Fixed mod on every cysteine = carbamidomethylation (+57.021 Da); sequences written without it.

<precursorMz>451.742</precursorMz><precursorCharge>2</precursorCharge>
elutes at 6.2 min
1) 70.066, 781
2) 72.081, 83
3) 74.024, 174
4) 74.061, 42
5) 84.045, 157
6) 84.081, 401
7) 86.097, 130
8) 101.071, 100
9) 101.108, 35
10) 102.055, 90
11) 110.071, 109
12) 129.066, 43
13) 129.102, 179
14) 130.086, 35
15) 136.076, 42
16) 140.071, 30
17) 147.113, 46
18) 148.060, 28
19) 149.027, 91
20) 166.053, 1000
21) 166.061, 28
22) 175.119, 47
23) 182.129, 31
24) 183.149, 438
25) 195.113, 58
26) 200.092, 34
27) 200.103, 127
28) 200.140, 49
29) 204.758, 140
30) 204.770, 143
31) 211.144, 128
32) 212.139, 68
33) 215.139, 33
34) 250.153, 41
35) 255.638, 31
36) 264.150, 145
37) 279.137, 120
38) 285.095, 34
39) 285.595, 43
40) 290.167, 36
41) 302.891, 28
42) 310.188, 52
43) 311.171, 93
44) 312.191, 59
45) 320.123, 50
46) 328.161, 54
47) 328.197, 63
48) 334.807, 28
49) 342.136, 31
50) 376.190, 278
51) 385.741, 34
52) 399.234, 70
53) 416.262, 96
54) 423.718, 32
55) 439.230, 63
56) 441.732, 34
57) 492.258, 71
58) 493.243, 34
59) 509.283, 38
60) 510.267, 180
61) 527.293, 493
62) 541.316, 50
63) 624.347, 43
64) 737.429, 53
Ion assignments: 166.053 = y1; 70.066 = immonium P; 527.293 = b5; 183.149 = internal PI-CO; 84.081 = immonium K-NH3; 376.190 = y3; 510.267 = b5-NH3; 84.045 = immonium Q-NH3; 264.150 = b5++; 86.097 = immonium L/I; 211.144 = internal PI; 200.103 = internal AQ; 279.137 = y2; 101.071 = immonium Q; 311.171 = b3-NH3; 102.055 = y1-CH4SO; 399.234 = b4; 328.197 = b3; 312.191 = y3-CH4SO; 328.161 = internal QAQ; 737.429 = b7; 310.188 = b3-H2O; 200.140 = b2; 624.347 = b6; 509.283 = b5-H2O; 101.108 = a1; 215.139 = y2-CH4SO; 255.638 = b5-NH3++; 182.129 = b2-H2O
Leading candidate: KAQAQPIM(+15.99)
P(correct): 99%
Close rivals: n/a
Modifications: oxidation on M8 | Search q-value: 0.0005 | Order not fixed by the main ion series: K1-A2

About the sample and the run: Sample from Mus musculus. The sample: treatment: IgG control pull-down. enzyme=trypsin. The instrument was Q Exactive, and the fragmentation method was HCD.